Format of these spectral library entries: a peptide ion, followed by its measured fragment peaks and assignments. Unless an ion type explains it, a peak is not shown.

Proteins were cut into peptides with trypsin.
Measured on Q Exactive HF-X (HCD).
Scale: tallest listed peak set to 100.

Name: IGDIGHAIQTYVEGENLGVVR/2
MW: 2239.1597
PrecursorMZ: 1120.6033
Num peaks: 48
110.073 8 immonium H
175.121 26 y1
195.090 7 int. GH
209.106 7 int. HA
266.128 8 int. GHA
274.191 11 y2
286.144 15 b3
308.176 6 int. IGH
322.192 4 int. HAI
343.166 4 int. GDIG
379.213 15 int. IGHA
430.283 19 y4
543.369 5 y5
565.316 28 a6
593.312 64 b6
636.354 24 a7
646.340 8 b7-H2O
657.413 21 y6
664.350 100 b7
749.438 13 a8
777.435 75 b8
786.460 5 y7
843.479 44 y8
884.466 6 y16-NH3^2
892.980 37 y16^2
905.496 36 b9
921.493 31 y17^2
972.523 37 y9
978.034 43 y18^2
988.531 11 b10-H2O
1006.544 13 b10
1035.551 10 y19^2
1064.062 11 y20^2
1071.592 31 y10
1111.601 45 parent-H2O^2
1151.591 8 b11-H2O
1169.608 13 b11
1234.658 38 y11
1268.681 15 b12
1335.706 51 y12
1397.726 14 b13
1445.754 6 y13-H2O
1446.749 11 y13-NH3
1463.768 70 y13
1576.853 59 y14
1583.782 6 b15
1647.891 46 y15
1841.973 7 y17
Certainty: near certain, 99%

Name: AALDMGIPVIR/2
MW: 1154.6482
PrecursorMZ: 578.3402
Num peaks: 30
104.055 7 immonium M
115.088 21 a2
143.083 33 b2
157.136 7 int. AL-CO
175.121 14 y1
185.131 4 int. AL
185.167 6 int. VI-CO
189.072 2 int. MG
197.131 4 int. PV
201.126 25 int. LD-CO
211.147 8 int. IP
213.163 5 int. VI
229.122 17 int. LD
247.078 3 int. DM
256.169 12 b3
271.181 3 y2-NH3
288.207 4 y2
300.159 11 int. ALD
302.157 4 int. MGI
304.100 6 int. DMG
371.197 19 b4
417.186 7 int. LDMG
467.304 9 y4-NH3
484.330 100 y4
559.261 7 b6
597.416 13 y5
654.438 77 y6
785.480 49 y7
900.509 62 y8
1013.595 11 y9
Certainty: near certain, 99%

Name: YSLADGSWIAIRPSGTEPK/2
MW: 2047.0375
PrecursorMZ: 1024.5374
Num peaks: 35
129.104 12 y1-H2O
136.077 15 immonium Y
147.115 11 y1
223.109 5 a2
226.158 13 y2-H2O
233.094 6 b2-H2O
244.169 100 y2
251.106 13 b2
300.159 5 int. LAD
346.180 21 b3-H2O
355.203 9 y3-H2O
364.193 9 b3
531.288 5 y5
676.307 4 b7-H2O
715.370 24 y7
749.914 53 y14^2
807.428 10 y15^2
842.945 13 y16^2
853.469 7 y8-H2O
862.382 5 b8-H2O
871.475 27 y8
899.490 17 y17^2
943.011 8 y18^2
975.472 5 b9-H2O
984.559 16 y9
993.491 4 b9
1015.533 27 parent-H2O^2
1055.598 46 y10
1168.684 23 y11
1333.708 15 b12
1354.769 16 y12
1498.817 17 y14
1613.853 15 y15
1684.876 7 y16
1804.923 26 b17
Certainty: near certain, 99%

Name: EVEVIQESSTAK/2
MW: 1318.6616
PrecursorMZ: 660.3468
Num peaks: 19
102.057 22 a1
129.104 45 y1-H2O
147.115 31 y1
201.126 95 a2
211.111 43 b2-H2O
229.121 55 b2
340.155 56 b3-H2O
358.165 49 b3
406.237 11 y4
439.225 31 b4-H2O
457.236 18 b4
493.269 24 y5
622.313 39 y6
732.362 12 y7-H2O
733.347 26 y7-NH3
750.372 72 y7
863.458 100 y8
962.527 38 y9
1091.573 42 y10
Certainty: near certain, 99%

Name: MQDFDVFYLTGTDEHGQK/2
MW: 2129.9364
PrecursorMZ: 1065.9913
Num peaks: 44
104.055 36 immonium M
120.082 11 immonium F
129.104 7 y1-H2O
147.115 11 y1
187.110 9 int. DV-CO
215.106 10 int. DV
243.083 16 b2-NH3
244.096 23 int. QD
260.110 63 b2
263.106 10 int. DF
332.197 27 y3
358.110 9 b3-NH3
362.176 20 int. FDV
375.138 76 b3
378.134 33 int. DFD
391.165 10 int. QDF
469.259 36 y4
477.203 32 int. DFDV
494.213 16 a4
506.193 19 int. QDFD
522.208 16 b4
598.304 29 y5
619.223 11 b5-H2O
620.215 11 b5-NH3
637.236 49 b5
708.311 11 a6
713.329 15 y6
718.295 7 b6-H2O
736.306 25 b6
814.380 14 y7
853.387 7 y8-H2O
871.402 70 y8
883.376 14 b7
954.435 10 y9-H2O
972.450 100 y9
1046.445 10 b8
1085.536 80 y10
1230.589 10 y11-H2O
1231.576 7 y11-NH3
1248.602 85 y11
1377.664 8 y12-H2O
1395.672 89 y12
1494.747 21 y13
1609.767 16 y14
Certainty: near certain, 99%

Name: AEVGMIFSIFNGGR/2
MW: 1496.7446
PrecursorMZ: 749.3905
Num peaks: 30
102.056 3 immonium E
104.054 9 immonium M
120.083 14 immonium F
173.094 19 a2
175.121 5 y1
189.071 4 int. GM
201.090 64 b2
201.125 6 int. SI
229.121 4 int. EV
286.144 3 int. EVG
288.141 16 int. VGM
289.166 22 y3
300.159 11 b3
302.156 6 int. GMI
357.181 16 b4
401.229 5 int. VGMI
403.209 7 y4
460.226 7 a5
470.211 3 b5-H2O
488.223 21 b5
550.280 25 y5
573.315 6 a6
601.309 7 b6
663.365 13 y6
880.443 4 y8-NH3
897.469 100 y8
1010.554 47 y9
1141.601 11 y10
1198.619 37 y11
1297.699 7 y12
Certainty: near certain, 99%